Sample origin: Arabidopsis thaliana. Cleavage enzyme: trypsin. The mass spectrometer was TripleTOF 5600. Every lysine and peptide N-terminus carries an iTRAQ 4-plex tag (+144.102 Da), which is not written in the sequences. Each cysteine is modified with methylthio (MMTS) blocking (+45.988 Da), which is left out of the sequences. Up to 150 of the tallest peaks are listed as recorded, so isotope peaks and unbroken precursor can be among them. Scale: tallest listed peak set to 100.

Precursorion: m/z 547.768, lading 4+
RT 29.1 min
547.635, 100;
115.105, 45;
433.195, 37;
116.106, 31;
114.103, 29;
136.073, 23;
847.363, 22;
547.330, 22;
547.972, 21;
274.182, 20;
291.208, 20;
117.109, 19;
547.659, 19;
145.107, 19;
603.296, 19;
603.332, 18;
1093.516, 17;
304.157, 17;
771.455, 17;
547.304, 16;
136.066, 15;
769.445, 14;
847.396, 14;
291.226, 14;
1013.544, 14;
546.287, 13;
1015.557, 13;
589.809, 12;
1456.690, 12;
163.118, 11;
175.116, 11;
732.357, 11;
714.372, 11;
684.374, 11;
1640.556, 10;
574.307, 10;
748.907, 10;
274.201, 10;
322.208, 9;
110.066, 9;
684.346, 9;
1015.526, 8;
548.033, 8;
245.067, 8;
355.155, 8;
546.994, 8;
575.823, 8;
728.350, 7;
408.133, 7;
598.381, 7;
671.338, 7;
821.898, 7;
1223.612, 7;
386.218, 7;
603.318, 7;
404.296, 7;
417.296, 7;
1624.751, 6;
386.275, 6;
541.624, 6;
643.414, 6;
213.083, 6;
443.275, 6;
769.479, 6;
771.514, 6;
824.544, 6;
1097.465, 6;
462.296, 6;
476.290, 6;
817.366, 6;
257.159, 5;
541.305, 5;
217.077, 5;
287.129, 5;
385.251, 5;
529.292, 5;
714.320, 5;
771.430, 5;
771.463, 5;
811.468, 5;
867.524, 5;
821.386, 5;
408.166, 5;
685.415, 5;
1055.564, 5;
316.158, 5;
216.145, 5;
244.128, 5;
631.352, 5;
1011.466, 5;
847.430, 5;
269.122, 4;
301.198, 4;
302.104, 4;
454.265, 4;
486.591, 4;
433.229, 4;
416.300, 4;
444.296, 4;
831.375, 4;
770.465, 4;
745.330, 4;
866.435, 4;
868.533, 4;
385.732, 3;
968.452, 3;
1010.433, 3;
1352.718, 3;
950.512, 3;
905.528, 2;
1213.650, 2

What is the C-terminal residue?
Arginine [R].

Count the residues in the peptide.
Length: 15 residues.

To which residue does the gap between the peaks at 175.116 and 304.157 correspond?
The peaks are 129.041 apart, matching glutamate (E) with residue mass 129.043.

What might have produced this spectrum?
KPEQPM(ox)YYDEGLEER, 99%

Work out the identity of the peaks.
114.103 -> reporter | 115.105 -> reporter | 116.106 -> reporter | 117.109 -> reporter | 136.073 -> Imm-Y | 175.116 -> y1 | 287.129 -> y2-NH3 | 304.157 -> y2 | 322.208 -> b3 2+ | 589.809 -> b7 2+ | 603.318 -> y5 | 643.414 -> b3 | 671.338 -> b8 2+ | 732.357 -> y6 | 771.463 -> b4 | 821.898 -> b11 2+ | 847.363 -> y7 | 1010.433 -> y8 | 1015.557 -> b6 | 1456.690 -> b9 | 1624.751 -> b11-H2O

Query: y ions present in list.
y1, y2, y5, y6, y7 and y8.

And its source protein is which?
Low-density receptor-like protein (At3g02900, F4IYH7), residues 104 to 118 (not unique: other genes encoding it, 1).

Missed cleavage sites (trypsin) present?
Missed cleavages: none.